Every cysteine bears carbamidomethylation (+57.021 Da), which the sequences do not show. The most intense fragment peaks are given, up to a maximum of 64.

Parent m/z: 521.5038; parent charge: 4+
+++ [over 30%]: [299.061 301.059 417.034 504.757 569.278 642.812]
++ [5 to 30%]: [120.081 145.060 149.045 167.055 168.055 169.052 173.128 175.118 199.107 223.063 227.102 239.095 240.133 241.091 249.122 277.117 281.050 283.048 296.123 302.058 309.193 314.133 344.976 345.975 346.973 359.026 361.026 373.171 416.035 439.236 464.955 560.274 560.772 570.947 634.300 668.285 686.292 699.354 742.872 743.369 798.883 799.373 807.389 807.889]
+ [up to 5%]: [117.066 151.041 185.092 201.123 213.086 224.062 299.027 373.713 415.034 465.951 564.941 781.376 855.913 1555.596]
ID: GSLDPESIFEMMETGKRVG [90%]
Elemental formula: C88H143N23O31S2
Calculated mass: 2081.9762 Da
Precursor error: +4.8 ppm
Bonds covered: 11 of 18
Protein's organism: Homo sapiens
Neutral mass: 2081.986 Da
Residues whose order the peaks leave open: G1-S2, L3-D4, T14-G19
Fragment assignments:
642.812,y11²⁺
504.757,y9²⁺
569.278,y10²⁺
120.081,imm(F)
743.369,y13²⁺ iso1
570.947,y15³⁺
742.872,y13²⁺
439.236,y8²⁺
807.889,y14²⁺ iso1
699.354,y12²⁺
686.292,b7
799.373,b8
807.389,y14²⁺
634.300,y11-NH3²⁺
560.772,y10-H2O²⁺ iso1
560.274,y10-H2O²⁺
798.883,y14-NH3²⁺
240.133,b3-H2O
668.285,b7-H2O
373.171,b4
145.060,b2
309.193,y6²⁺
855.913,y15²⁺
117.066,a2
373.713,y7²⁺
781.376,b8-H2O

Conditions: Organism of origin: Homo sapiens. The fragments were produced by HCD.